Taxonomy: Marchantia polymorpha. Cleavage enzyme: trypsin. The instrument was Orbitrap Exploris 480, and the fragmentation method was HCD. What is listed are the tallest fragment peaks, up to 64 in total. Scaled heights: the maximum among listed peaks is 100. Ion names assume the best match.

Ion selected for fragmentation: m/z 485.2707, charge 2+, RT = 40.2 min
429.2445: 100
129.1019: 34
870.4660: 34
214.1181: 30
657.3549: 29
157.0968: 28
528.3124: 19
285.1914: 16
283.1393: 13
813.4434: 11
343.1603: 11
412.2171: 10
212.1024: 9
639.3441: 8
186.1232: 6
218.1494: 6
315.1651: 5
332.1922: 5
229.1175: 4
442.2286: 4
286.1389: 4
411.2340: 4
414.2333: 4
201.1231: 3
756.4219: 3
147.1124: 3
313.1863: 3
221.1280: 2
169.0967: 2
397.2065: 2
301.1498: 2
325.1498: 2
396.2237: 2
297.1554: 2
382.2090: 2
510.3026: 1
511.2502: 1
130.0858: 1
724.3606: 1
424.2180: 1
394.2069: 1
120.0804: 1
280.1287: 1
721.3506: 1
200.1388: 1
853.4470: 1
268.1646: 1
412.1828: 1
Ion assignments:
y(1) 147.1124
y(2) 218.1494
y(3) 332.1922
y(4) 429.2445
y(5) 528.3124
y(6) 657.3549
y(7) 756.4219
y(8) 813.4434
y(9) 870.4660
b(2) 157.0968
b(3) 214.1181
b(4) 313.1863
b(5) 442.2286
y(1)-17 130.0858
y(2)-18 200.1388
y(2)-17 201.1231
y(3)-17 315.1651
y(4)-18 411.2340
y(4)-17 412.2171
y(6)-18 639.3441
y(9)-17 853.4470
b(5)-18 424.2180
a(2) 129.1019
a(3) 186.1232
a(4) 285.1914
a(5) 414.2333
internal-PN 212.1024
internal-VE 229.1175
internal-PNA 283.1393
internal-GVE 286.1389
internal-GGVE 343.1603
internal-VPNA 382.2090
Hits:
1) VGGVEVPNAK [99%]
PTMs: none; Molecular formula: C42H72N12O14; Monoisotopic mass: 968.5291 Da; Precursor mass error: -2.3 ppm; Bond coverage: 9 of 9; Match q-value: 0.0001; Precursor neutral mass: 968.527 Da; Residues the ladder does not order: none